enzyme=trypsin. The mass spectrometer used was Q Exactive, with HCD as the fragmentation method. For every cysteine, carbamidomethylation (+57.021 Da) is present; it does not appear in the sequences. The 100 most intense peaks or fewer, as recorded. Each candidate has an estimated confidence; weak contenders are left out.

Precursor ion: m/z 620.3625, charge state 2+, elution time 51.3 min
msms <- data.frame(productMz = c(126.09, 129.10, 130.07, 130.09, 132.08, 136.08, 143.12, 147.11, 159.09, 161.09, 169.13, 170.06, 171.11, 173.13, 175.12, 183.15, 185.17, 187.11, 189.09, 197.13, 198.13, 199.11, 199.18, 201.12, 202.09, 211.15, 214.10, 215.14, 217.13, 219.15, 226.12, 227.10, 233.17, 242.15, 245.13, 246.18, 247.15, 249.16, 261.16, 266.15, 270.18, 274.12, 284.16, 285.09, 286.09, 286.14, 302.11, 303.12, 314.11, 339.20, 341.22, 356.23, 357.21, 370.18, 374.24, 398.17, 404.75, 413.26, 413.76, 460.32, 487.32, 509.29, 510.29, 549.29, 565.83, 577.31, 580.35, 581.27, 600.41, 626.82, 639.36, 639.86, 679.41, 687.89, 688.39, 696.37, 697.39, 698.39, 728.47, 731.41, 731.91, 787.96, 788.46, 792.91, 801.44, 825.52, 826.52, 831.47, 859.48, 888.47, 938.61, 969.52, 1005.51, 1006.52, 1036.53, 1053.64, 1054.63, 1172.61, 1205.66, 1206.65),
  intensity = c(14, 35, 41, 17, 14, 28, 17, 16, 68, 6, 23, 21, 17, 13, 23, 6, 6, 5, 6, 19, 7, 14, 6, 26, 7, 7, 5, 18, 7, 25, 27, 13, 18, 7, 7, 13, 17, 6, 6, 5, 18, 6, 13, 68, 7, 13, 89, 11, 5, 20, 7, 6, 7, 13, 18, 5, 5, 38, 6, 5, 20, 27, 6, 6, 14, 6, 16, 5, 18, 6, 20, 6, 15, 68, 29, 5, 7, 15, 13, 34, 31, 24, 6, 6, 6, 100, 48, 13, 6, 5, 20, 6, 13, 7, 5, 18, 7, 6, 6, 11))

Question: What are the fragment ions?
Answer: y1+ 147.11; y2+ 246.18; y3+ 374.24; y4+ 487.32; y5+ 600.41; y6+ 728.47; y7+ 825.52; y7++ 413.26; y8+ 938.61; y9+ 1053.64; b2+ 302.11; y1-H2O+ 129.10; y1-NH3+ 130.09; y3-H2O+ 356.23; y3-NH3+ 357.21; y7-NH3++ 404.75; a2+ 274.12; int. LPQ 339.20; int. LQV 341.22; int. PQLLQ 580.35; Imm-W 159.09; b2+ iso1 303.12; y7++ iso1 413.76; y7+ iso1 826.52

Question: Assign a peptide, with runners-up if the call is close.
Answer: WDLPQLLQVK
Assignment confidence: confident, 99%
Other candidates: none close

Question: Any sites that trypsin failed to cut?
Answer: None.

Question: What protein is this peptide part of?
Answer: Lactase-like protein (LCTL, Q6UWM7), residues 156 to 165.

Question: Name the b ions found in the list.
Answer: b2.

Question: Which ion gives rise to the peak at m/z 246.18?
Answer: At m/z 246.18: y2+, corresponding to the last 2 residues (VK), charge 1+.